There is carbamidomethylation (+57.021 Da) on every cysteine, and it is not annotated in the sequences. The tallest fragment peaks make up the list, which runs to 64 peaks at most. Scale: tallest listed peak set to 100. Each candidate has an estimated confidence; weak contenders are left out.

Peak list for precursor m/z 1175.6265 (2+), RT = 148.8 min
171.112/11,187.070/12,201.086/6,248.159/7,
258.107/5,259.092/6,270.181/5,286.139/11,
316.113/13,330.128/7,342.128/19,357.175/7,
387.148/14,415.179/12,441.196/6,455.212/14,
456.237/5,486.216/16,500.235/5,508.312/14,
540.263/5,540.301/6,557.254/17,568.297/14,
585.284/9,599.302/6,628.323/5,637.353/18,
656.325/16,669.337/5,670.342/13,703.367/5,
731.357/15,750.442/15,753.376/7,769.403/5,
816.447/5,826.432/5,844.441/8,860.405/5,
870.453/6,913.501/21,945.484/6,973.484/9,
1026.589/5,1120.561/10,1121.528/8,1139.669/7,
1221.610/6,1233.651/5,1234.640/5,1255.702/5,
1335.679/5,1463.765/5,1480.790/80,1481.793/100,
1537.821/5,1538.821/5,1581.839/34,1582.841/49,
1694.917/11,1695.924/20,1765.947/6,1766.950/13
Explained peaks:
y2+	248.159
y4+	508.312
y5+	637.353
y6+	750.442
y7+	913.501
y8+	1026.589
y9+	1139.669
y12+	1480.790
y13+	1581.839
y14+	1694.917
y15+	1765.947
b2+	171.112
b3+	270.181
b6+	585.284
b7+	656.325
b8+	769.403
b9+	870.453
y12-NH3+	1463.765
VGE internal	286.139
GEE internal	316.113
EEA internal	330.128
PED internal	342.128
GEEA internal	387.148
VGEE internal	415.179
PEDL internal	455.212
PEDLL internal	568.297
PEDLLY internal	731.357
y12+ isotope	1481.793
y13+ isotope	1582.841
y14+ isotope	1695.924
y15+ isotope	1766.950
Rank 1: AVVGEEALTPEDLLYLEFLTK, confident, 99%
Calculated monoisotopic mass: 2349.2355 Da
Precursor mass error: +1.2 ppm
Explained intensity: 72%
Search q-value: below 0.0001
Source protein: Vacuolar proton pump subunit B (MEDL_8795, A0A8S3QEM3)
Species: Mytilus edulis

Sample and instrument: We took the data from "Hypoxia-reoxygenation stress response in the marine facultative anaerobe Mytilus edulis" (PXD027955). This one is from Mytilus edulis. The protease used was trypsin. Instrument used: Q Exactive.